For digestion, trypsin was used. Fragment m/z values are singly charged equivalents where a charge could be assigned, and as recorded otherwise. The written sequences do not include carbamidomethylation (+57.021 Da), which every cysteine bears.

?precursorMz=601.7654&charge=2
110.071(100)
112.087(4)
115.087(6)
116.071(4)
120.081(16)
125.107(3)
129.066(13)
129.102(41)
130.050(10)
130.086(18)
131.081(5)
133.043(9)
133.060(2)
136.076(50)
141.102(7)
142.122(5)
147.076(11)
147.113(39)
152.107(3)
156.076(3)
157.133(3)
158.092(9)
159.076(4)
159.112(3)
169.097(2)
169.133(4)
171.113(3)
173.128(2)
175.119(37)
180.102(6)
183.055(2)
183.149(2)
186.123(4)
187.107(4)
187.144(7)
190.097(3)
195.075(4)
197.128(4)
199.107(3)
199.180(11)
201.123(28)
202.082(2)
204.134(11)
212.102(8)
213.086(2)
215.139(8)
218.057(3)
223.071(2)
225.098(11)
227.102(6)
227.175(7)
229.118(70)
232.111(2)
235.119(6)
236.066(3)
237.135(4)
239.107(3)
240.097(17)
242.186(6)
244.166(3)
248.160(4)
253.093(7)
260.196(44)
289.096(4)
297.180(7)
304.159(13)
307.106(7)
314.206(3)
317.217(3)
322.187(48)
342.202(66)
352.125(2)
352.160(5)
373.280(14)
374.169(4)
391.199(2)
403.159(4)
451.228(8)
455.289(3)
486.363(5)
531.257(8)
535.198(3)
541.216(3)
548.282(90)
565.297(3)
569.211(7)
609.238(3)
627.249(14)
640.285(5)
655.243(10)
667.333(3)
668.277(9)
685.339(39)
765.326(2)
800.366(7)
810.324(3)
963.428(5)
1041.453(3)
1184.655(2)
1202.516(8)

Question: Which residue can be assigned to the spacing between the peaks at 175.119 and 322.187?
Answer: The gap amounts to 147.068; the matching residue is phenylalanine (F) at residue mass 147.068.

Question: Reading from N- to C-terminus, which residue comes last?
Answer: Arginine, R.

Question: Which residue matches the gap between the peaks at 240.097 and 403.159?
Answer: gap=163.062; residue=tyrosine (Y); residue mass=163.063

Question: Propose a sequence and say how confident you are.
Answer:
1. (-17.03)-QQYDHPEFR [near certain, 99%]

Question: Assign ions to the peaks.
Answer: immonium H 110.071 | immonium R-NH3 112.087 | immonium F 120.081 | immonium Y 136.076 | y1-NH3 158.092 | y1 175.119 | internal PE-CO 199.107 | a2 212.102 | b2-NH3 223.071 | internal DH-CO 225.098 | internal PE 227.102 | internal HP 235.119 | b2 240.097 | internal DH 253.093 | y2 322.187 | internal PEF 374.169 | b3 403.159 | y3 451.228 | y4-NH3 531.257 | y4 548.282 | a5 627.249 | b5 655.243 | y5-H2O 667.333 | y5 685.339 | y6 800.366 | y7 963.428 | prec 1202.516

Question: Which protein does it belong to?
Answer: SFRICE_001012 (SFRICE_001012, A0A2H1UZQ1, Spodoptera frugiperda), residues 26 to 34 (other genes whose proteins hold it: 1).

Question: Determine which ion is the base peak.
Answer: mz=110.071; ion=immonium H; description=the immonium ion of histidine

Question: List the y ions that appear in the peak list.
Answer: y1, y2, y3, y4, y5, y6 and y7.